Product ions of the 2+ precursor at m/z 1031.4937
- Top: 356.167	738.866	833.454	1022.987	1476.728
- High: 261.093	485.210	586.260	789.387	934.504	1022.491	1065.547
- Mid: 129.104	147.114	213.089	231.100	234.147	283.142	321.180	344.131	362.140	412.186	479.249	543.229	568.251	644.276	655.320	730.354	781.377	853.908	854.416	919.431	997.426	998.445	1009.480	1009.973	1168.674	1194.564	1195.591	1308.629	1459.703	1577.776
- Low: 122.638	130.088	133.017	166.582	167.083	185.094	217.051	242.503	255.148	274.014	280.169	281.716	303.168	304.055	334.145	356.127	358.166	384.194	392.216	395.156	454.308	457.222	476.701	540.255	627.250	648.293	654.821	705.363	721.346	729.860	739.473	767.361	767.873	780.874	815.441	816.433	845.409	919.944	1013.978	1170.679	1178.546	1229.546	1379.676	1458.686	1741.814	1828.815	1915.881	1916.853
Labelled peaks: y4 = 479.249, y7 = 833.454, y8 = 934.504, y9 = 1065.547, y11 = 1308.629, y11 2+ = 654.821, y12 = 1379.676, y13 = 1476.728, y13 2+ = 738.866, y14 = 1577.776, y14 2+ = 789.387, y15 2+ = 853.908, y16 2+ = 919.431, b3 = 356.167, b4 = 485.210, b5 = 586.260, b9 = 997.426, b11 = 1229.546, y7-H2O = 815.441, y7-NH3 = 816.433, y13-NH3 = 1459.703, y13-H2O 2+ = 729.860, y13-NH3 2+ = 730.354, y14-NH3 2+ = 780.874, y15-NH3 2+ = 845.409, b5-H2O = 568.251, parent-H2O 2+ = 1022.491, parent-NH3 2+ = 1022.987, internal ET-H2O = 213.089, internal ET = 231.100, internal ME = 261.093, internal PAN = 283.142, internal MET-H2O = 344.131, internal MET = 362.140, internal PANE = 412.186, internal PANEM = 543.229, internal PANEMT = 644.276, y15 2+ iso1 = 854.416
Matches: {"[Gln->pyro-Glu]-QLMETPANEMTPTRFAEI": "99%"}
PTMs: cyclisation to pyroglutamate on the N-terminus
Elemental formula: C89H140N22O30S2
Theoretical neutral mass: 2060.9547 Da
Mass error: +8.8 ppm
Source protein: Cytosol aminopeptidase (LAP3, P28838)
Location: 201-218
Protein's organism: Homo sapiens

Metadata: The sample material stems from Homo sapiens. Fragmentation was carried out by HCD.